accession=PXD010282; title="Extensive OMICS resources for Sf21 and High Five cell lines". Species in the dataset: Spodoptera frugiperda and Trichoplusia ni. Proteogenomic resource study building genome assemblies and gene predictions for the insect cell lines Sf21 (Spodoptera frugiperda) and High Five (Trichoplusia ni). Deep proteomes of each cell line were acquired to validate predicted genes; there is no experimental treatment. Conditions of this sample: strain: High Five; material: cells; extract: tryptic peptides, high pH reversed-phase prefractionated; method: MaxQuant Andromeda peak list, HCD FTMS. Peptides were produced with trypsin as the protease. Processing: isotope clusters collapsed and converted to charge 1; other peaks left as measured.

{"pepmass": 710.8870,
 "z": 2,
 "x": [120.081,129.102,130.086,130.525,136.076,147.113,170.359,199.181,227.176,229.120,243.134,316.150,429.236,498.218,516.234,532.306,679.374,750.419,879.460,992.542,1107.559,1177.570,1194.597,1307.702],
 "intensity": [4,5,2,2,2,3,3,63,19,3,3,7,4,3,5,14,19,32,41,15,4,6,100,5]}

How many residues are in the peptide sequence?
13 residues in total.

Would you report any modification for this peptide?
The answer is no.

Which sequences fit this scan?
LLSDLEAFGNTIK
P(correct): 0.99

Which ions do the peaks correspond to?
147.113 -> y1, 532.306 -> y5, 679.374 -> y6, 750.419 -> y7, 879.460 -> y8, 992.542 -> y9, 1107.559 -> y10, 1194.597 -> y11, 1307.702 -> y12, 227.176 -> b2, 429.236 -> b4, 129.102 -> y1-H2O, 130.086 -> y1-NH3, 1177.570 -> y11-NH3, 199.181 -> a2, 229.120 -> int(DL), 243.134 -> int(LE), 316.150 -> int(LSD), 120.081 -> immonium F

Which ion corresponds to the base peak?
The ion y11 gives the peak at m/z 1194.597; it corresponds to the last 11 residues (SDLEAFGNTIK), charge 1+.